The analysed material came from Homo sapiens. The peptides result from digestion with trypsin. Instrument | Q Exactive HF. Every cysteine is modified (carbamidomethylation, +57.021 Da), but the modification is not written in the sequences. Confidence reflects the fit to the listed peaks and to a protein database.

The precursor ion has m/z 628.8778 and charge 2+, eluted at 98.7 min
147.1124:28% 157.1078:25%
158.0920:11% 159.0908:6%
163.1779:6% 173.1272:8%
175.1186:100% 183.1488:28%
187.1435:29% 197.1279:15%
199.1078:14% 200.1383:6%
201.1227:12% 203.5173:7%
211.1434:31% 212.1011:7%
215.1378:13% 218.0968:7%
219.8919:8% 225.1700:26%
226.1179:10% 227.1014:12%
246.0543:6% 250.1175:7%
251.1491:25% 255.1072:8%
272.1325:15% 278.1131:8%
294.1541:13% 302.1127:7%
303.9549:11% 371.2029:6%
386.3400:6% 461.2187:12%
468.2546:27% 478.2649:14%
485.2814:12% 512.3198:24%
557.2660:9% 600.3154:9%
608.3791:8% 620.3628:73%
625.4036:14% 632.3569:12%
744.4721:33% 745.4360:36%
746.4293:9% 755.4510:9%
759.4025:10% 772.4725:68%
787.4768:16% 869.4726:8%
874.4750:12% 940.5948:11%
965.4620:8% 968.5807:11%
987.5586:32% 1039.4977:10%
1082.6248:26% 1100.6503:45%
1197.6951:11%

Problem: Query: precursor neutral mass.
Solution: The value is 1255.741 Da, the product of (m/z − 1.00728) and 2.

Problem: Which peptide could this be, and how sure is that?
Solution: RLLELFPVNR, probability 0.99

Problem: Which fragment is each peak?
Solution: 157.11 y(1)-18, 158.09 y(1)-17, 175.12 y(1), 197.13 internal PV, 272.13 y(2)-17, 371.20 y(3)-17, 468.25 y(4)-17, 485.28 y(4), 512.32 b(4), 608.38 b(5)-17, 620.36 prec-17^2, 625.40 b(5), 632.36 y(5), 744.47 a(6), 745.44 y(6), 755.45 b(6)-17, 772.47 b(6), 874.48 y(7), 940.59 a(8), 968.58 b(8), 987.56 y(8), 1082.62 b(9), 1100.65 y(9)

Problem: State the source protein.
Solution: eIF5-mimic protein 1 (BZW2, Q9Y6E2), residues 215 to 224.

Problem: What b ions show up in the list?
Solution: b4, b5, b6, b8 and b9.

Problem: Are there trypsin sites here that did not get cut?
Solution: Missed cleavage count: 1; located after R1.